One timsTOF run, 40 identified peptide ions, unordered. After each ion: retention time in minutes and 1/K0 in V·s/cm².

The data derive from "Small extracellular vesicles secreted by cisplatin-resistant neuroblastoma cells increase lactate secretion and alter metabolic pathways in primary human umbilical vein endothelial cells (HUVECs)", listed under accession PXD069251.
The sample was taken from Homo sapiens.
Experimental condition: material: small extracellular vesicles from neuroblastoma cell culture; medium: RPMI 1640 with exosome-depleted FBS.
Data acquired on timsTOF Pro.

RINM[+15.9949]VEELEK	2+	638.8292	13.9	0.937
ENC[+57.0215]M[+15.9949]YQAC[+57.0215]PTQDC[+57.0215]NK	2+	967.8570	11.4	1.093
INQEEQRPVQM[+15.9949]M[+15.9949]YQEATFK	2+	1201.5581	19.3	1.242
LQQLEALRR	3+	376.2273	17.2	0.718
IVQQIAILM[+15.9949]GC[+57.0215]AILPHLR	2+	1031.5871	45.8	1.292
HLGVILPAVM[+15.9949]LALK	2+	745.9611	45.0	1.050
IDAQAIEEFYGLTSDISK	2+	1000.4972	52.6	1.171
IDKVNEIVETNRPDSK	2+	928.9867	16.7	1.102
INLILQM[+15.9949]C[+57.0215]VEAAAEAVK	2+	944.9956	46.8	1.151
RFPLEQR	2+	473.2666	14.3	0.826
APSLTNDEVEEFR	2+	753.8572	29.0	1.021
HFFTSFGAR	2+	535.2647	23.2	0.874
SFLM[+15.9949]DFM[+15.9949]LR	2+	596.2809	42.9	0.902
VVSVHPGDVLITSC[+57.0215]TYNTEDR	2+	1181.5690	30.7	1.238
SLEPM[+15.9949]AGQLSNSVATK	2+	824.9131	22.8	1.071
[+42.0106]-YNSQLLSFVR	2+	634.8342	47.1	0.934
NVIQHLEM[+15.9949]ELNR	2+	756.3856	34.6	1.053
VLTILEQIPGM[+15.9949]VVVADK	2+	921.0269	48.0	1.145
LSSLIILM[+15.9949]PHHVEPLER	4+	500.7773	33.4	0.833
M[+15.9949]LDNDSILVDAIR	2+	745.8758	39.4	1.022
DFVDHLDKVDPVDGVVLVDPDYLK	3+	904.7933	49.6	0.997
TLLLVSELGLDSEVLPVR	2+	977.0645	57.7	1.171
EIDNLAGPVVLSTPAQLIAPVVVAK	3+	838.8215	57.1	1.060
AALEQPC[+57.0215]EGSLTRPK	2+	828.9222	17.1	1.108
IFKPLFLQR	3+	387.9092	32.3	0.746
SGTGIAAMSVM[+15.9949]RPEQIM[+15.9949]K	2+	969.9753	22.9	1.239
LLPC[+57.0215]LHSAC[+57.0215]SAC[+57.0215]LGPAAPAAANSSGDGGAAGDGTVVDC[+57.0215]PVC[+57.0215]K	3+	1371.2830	34.3	1.157
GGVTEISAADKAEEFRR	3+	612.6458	19.8	0.871
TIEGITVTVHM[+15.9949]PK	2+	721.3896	22.9	1.059
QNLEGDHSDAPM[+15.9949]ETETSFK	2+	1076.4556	17.4	1.163
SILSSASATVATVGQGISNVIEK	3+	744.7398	55.8	1.029
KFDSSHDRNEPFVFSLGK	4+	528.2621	28.1	0.848
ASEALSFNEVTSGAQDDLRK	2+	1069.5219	31.1	1.236
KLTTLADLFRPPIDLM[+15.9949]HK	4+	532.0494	42.6	0.851
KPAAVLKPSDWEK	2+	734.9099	17.2	1.012
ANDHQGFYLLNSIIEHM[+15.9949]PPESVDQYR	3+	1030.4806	44.3	1.037
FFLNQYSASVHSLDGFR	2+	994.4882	41.2	1.198
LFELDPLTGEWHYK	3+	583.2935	45.1	0.890
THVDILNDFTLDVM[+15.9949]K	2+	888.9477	41.7	1.123
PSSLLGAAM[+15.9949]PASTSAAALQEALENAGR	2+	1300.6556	48.6	1.348